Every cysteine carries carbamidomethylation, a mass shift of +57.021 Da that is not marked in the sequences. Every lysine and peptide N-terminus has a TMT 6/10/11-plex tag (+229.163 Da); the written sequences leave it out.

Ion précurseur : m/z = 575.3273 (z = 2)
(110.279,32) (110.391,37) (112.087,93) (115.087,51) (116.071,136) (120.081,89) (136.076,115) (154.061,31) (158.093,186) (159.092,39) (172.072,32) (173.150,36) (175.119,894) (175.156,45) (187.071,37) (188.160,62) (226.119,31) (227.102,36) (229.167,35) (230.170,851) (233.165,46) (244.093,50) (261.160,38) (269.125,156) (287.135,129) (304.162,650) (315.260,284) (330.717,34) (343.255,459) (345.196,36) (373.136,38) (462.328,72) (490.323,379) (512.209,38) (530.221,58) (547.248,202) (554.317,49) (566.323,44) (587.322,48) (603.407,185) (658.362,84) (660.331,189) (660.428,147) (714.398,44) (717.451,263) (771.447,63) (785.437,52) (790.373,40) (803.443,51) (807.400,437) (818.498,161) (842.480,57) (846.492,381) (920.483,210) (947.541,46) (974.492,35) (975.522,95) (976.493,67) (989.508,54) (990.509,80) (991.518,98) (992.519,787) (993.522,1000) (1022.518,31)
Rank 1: LFLGGEER, 99%
Formula: C49[13C]4H85N12[15N]O15
Theoretical neutral mass: 1148.6393 Da
Precursor error: +0.7 ppm
Backbone bonds with an ion: 7 of 7
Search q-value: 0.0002
Source protein: Carboxysome shell protein CcmP (ccmP, Q31QW7)
Residues: 178-185
Organism: Synechococcus elongatus
Precursor neutral mass: 1148.640 Da
Identified fragments:
(110.279,32) [?] (110.391,37) [?] (112.087,93) [imm. R-NH3] (115.087,51) [?] (116.071,136) [?] (120.081,89) [imm. F] (136.076,115) [?] (154.061,31) [?] (158.093,186) [y1-NH3] (159.092,39) [?] (172.072,32) [?] (173.150,36) [?] (175.119,894) [y1] (175.156,45) [?] (187.071,37) [GE internal] (188.160,62) [?] (226.119,31) [?] (227.102,36) [?] (229.167,35) [?] (230.170,851) [cleaved tag] (233.165,46) [FL-CO internal] (244.093,50) [GGE internal] (261.160,38) [FL internal] (269.125,156) [?] (287.135,129) [y2-NH3] (304.162,650) [y2] (315.260,284) [a1] (330.717,34) [?] (343.255,459) [b1] (345.196,36) [?] (373.136,38) [GGEE internal] (462.328,72) [a2] (490.323,379) [b2] (512.209,38) [?] (530.221,58) [y5-NH3] (547.248,202) [y5] (554.317,49) [?] (566.323,44) [precursor-H2O++] (587.322,48) [?] (603.407,185) [b3] (658.362,84) [?] (660.331,189) [y6] (660.428,147) [b4] (714.398,44) [?] (717.451,263) [b5] (771.447,63) [?] (785.437,52) [?] (790.373,40) [y7-NH3] (803.443,51) [?] (807.400,437) [y7] (818.498,161) [a6] (842.480,57) [?] (846.492,381) [b6] (920.483,210) [?] (947.541,46) [?] (974.492,35) [?] (975.522,95) [?] (976.493,67) [?] (989.508,54) [?] (990.509,80) [?] (991.518,98) [?] (992.519,787) [?] (993.522,1000) [?] (1022.518,31) [?]
Probable co-eluting peptide: DLEALAMR [z=2] - b3 587.322, b4 658.362, b5 771.447, y7 803.443, b6 842.480

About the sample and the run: Sample organism: Synechococcus elongatus PCC 7942 = FACHB-805. Sample details: strain: PCC 7942; time: dawn; extract: soluble supernatant fraction. The enzyme used for digestion was trypsin. The mass spectrometer used was Orbitrap Fusion Lumos, with HCD as the fragmentation method.